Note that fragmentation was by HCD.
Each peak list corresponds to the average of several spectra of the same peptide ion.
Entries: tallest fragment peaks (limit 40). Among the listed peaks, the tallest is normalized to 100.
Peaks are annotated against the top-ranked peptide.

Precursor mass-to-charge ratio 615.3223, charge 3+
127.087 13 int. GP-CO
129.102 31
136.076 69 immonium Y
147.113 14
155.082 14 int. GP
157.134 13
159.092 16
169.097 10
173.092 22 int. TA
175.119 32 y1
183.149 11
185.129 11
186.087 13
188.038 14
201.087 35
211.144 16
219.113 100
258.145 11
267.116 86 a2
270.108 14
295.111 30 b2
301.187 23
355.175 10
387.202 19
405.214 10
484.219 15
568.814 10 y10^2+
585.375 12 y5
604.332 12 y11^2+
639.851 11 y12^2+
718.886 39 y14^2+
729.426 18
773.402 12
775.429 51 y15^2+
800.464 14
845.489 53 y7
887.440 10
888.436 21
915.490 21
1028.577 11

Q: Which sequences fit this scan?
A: YMLGTAAGPHPYPTIVR
Conf.: high
Lower-ranked matches: n/a

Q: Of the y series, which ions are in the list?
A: y1, y5, y7, y10, y11, y12, y14 and y15.